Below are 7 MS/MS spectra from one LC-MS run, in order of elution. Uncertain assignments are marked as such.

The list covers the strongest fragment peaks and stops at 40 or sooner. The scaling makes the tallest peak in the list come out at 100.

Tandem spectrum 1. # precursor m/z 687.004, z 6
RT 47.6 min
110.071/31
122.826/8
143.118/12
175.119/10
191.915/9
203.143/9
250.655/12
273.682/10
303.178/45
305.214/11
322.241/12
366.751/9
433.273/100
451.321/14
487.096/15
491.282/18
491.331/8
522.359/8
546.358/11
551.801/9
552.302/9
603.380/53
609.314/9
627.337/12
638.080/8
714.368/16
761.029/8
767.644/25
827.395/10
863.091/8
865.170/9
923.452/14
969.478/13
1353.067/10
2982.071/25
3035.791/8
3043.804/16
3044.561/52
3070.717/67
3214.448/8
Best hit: (+304.21)-QLGLSSSHHS(+79.97)LDNTDFDNK(+304.21)DDDK(+304.21)HDQR
Confidence: 25%
Lower-ranked matches: (+304.21)-QLGLS(+79.97)SSHHSLDNTDFDNK(+304.21)DDDK(+304.21)HDQR (confidence 20%); (+304.21)-QLGLSSS(+79.97)HHSLDNTDFDNK(+304.21)DDDK(+304.21)HDQR (confidence 20%); (+304.21)-QLGLSS(+79.97)SHHSLDNTDFDNK(+304.21)DDDK(+304.21)HDQR (confidence 15%); other (confidence 20%)
Annotated peaks (first sequence): [(175.119, "y1"), (303.178, "y2"), (551.801, "y6++"), (609.314, "y7++"), (714.368, "y12+++"), (433.273, "b1"), (546.358, "b2"), (603.380, "b3"), (110.071, "imm(H)"), (305.214, "tag ion"), (552.302, "y6++ iso1")]

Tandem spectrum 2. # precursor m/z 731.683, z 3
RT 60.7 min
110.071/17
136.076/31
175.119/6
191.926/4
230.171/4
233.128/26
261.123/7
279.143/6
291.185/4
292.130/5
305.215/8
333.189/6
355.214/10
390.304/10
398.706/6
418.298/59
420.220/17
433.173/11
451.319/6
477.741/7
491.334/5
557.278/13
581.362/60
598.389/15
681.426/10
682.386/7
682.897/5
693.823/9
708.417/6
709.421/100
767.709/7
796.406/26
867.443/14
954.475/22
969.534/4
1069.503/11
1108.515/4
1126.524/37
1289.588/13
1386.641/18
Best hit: (+304.21)-LYQPYGDSAGS(+79.97)LHSASR
Confidence: 99%
Monoisotopic mass: 2192.0224 Da
Stretches of unproven order: P4-Y5, G6-L12, A15-S16
Annotated peaks: [(175.119, "y1"), (333.189, "y3"), (420.220, "y4"), (557.278, "y5"), (279.143, "y5++"), (418.298, "b1"), (581.362, "b2"), (709.421, "b3"), (969.534, "b5"), (796.406, "y8-H3PO4"), (398.706, "y8-H3PO4++"), (867.443, "y9-H3PO4"), (954.475, "y10-H3PO4"), (477.741, "y10-H3PO4++"), (1069.503, "y11-H3PO4"), (1126.524, "y12-H3PO4"), (1289.588, "y13-H3PO4"), (1386.641, "y14-H3PO4"), (693.823, "y14-H3PO4++"), (390.304, "a1"), (681.426, "a3"), (233.128, "int PY-CO"), (261.123, "int PY"), (292.130, "int YQ"), (433.173, "int PYGD"), (110.071, "imm(H)"), (136.076, "imm(Y)"), (305.215, "tag ion")]

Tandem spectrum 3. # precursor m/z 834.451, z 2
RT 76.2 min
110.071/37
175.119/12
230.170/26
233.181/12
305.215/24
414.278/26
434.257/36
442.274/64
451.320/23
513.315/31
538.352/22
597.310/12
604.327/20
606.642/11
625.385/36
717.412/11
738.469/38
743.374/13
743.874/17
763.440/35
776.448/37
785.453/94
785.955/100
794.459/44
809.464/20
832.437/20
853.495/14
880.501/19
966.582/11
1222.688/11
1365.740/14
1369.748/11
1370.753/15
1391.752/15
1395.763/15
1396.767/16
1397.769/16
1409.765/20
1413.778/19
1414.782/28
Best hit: (+304.21)-ETS(+79.97)LDISSK(+304.21)
Confidence: 65%
Lower-ranked matches: (+304.21)-ET(+79.97)SLDISSK(+304.21) (confidence 20%)
Annotated peaks (first sequence): [(451.320, "y1"), (538.352, "y2"), (625.385, "y3"), (738.469, "y4"), (853.495, "y5"), (966.582, "y6"), (434.257, "b1"), (604.327, "b3-H3PO4"), (717.412, "b4-H3PO4"), (832.437, "b5-H3PO4"), (785.453, "parent-H3PO4++"), (305.215, "tag ion"), (785.955, "parent-H3PO4++ iso1")]

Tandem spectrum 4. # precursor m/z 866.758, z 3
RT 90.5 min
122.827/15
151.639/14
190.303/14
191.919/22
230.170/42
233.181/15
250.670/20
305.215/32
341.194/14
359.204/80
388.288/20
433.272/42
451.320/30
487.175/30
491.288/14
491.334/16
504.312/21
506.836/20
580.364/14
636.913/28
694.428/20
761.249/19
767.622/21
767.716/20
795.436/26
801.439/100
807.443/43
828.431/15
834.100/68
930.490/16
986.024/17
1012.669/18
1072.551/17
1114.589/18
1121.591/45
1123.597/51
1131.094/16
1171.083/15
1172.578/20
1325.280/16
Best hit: (+304.21)-QAS(+79.97)ES(+79.97)EDDFIK(+304.21)EK(+304.21)
Confidence: 99%
Monoisotopic mass: 2597.2485 Da
Stretches of unproven order: S3-D7, F9-I10
Annotated peaks: [(451.320, "y1"), (580.364, "y2"), (1012.669, "y3"), (506.836, "y3++"), (636.913, "y5++"), (694.428, "y6++"), (433.272, "b1"), (504.312, "b2"), (834.100, "parent-H3PO4+++"), (305.215, "tag ion")]

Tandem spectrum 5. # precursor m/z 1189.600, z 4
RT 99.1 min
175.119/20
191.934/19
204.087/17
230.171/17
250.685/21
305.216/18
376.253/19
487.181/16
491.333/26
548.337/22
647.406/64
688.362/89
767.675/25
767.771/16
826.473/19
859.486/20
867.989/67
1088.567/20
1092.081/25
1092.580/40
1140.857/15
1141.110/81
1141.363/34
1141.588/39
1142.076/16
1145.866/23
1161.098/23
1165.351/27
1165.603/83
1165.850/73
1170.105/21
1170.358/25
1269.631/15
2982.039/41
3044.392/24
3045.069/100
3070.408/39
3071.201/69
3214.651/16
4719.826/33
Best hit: (+304.21)-ATAVPDSLC(+57.02)K(+304.21)T(+79.97)PEDISTPPEGTK(+304.21)PC(+57.02)LQT(+79.97)PVTSER
Confidence: 65%
Lower-ranked matches: (+304.21)-ATAVPDS(+79.97)LC(+57.02)K(+304.21)TPEDISTPPEGTK(+304.21)PC(+57.02)LQT(+79.97)PVTSER (confidence 15%); (+304.21)-ATAVPDSLC(+57.02)K(+304.21)TPEDIST(+79.97)PPEGTK(+304.21)PC(+57.02)LQT(+79.97)PVTSER (confidence 5%); other (confidence 15%)
Annotated peaks (first sequence): [(175.119, "y1"), (688.362, "y6"), (376.253, "b1"), (548.337, "b3"), (647.406, "b4"), (859.486, "b6"), (826.473, "b10++"), (1269.631, "y11-H3PO4"), (1092.081, "y17-H3PO4++"), (867.989, "b11-H3PO4++"), (305.216, "tag ion"), (1092.580, "y17-H3PO4++ iso1")]

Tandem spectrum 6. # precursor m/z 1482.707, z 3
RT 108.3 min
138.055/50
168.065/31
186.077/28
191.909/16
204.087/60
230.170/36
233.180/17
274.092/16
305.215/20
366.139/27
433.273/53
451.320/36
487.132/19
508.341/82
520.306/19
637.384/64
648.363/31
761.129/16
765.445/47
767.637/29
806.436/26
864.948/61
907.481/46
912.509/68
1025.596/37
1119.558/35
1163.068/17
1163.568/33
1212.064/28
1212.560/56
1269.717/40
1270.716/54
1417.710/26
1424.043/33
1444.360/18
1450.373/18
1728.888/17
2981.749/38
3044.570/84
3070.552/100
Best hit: (+304.21)-QSQGTTPDTTPART(+79.97)PTEEGT(+79.97)PTSEQNPFLFQEGK(+304.21)
Confidence: 35%
Lower-ranked matches: (+304.21)-QSQGTTPDTT(+79.97)PARTPTEEGT(+79.97)PTSEQNPFLFQEGK(+304.21) (confidence 20%); (+304.21)-QSQGTTPDTTPART(+79.97)PT(+79.97)EEGTPTSEQNPFLFQEGK(+304.21) (confidence 10%); (+304.21)-QSQGTTPDT(+79.97)TPARTPTEEGT(+79.97)PTSEQNPFLFQEGK(+304.21) (confidence 5%); other (confidence 30%)
Annotated peaks (first sequence): [(451.320, "y1"), (508.341, "y2"), (637.384, "y3"), (765.445, "y4"), (912.509, "y5"), (1025.596, "y6"), (1269.717, "y8"), (433.273, "b1"), (520.306, "b2"), (648.363, "b3"), (806.436, "b5"), (907.481, "b6"), (1119.558, "b8"), (1728.888, "b14-H3PO4"), (864.948, "b14-H3PO4++"), (1212.064, "b20-H3PO4++"), (305.215, "tag ion"), (1212.560, "b20-H3PO4++ iso1"), (1270.716, "y8 iso1")]

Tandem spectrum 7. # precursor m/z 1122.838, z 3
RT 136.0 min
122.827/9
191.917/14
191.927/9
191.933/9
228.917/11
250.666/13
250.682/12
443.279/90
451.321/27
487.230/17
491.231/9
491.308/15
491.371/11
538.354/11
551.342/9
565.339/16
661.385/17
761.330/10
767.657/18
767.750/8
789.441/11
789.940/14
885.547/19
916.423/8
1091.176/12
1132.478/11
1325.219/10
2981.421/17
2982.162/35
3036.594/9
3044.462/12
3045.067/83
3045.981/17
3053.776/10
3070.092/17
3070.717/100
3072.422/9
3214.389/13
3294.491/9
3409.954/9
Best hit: (+304.21)-RPVLDPFIGYDEDS(+79.97)MDSETSSMTSFR
Confidence: 50%
Lower-ranked matches: (+304.21)-RPVLDPFIGY(+79.97)DEDSMDSETSSMTSFR (confidence 5%); other (confidence 45%)
Annotated peaks (first sequence): [(916.423, "y8"), (885.547, "b5"), (443.279, "b5++"), (565.339, "b7++"), (789.441, "b11++"), (789.940, "b11++ iso1")]

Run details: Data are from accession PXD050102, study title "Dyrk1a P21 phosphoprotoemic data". Biological source: Mus musculus. Sample details: material: whole brain; time: postnatal day 21; extract: phosphopeptide immunoaffinity enrichment. Protease for the digest: trypsin. Instrument used: Orbitrap Fusion. Fragmentation used: HCD.